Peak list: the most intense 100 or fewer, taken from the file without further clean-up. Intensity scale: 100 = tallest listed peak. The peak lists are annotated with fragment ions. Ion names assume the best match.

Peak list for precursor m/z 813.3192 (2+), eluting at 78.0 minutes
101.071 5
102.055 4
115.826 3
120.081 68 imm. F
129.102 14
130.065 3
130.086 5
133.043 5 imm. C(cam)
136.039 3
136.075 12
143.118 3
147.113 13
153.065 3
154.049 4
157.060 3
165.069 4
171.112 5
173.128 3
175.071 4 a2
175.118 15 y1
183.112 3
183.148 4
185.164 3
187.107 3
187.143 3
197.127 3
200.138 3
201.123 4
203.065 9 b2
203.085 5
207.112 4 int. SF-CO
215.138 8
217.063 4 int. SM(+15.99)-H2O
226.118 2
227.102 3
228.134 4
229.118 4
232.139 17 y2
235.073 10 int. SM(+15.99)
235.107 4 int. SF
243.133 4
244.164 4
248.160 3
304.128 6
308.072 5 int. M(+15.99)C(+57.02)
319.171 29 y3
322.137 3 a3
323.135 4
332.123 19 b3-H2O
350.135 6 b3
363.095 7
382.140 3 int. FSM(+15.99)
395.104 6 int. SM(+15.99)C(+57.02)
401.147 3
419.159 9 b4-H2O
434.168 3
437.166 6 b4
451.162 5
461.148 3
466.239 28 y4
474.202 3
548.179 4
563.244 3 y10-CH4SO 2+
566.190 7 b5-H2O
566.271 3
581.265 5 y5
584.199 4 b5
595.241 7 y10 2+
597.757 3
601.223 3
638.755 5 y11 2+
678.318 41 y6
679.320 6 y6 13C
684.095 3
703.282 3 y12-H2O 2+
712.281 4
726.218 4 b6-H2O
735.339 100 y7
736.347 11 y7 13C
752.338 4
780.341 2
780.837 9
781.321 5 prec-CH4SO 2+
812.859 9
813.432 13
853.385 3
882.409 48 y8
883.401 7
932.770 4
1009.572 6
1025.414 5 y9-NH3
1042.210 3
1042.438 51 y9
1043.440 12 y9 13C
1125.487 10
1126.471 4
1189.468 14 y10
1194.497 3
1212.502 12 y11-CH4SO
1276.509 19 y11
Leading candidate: DSFSM(+15.99)C(+57.02)FGPDFSGR (very high)
Modifications: oxidation on M5 and carbamidomethylation on C6
Calculated monoisotopic mass: 1624.6286 Da
Mass error: -2.9 ppm
Intensity explained: 69%
Backbone bonds with an ion: 12 of 13
Order not fixed by the main ion series: D1-S2

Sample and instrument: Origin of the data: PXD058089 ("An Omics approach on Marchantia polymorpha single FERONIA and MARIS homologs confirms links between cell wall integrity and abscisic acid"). Sample origin: Marchantia polymorpha. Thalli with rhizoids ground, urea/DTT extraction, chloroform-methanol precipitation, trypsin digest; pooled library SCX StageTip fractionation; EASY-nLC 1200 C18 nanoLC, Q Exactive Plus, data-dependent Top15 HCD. Digest: trypsin. Precursors were fragmented using HCD; instrument: Q Exactive Plus.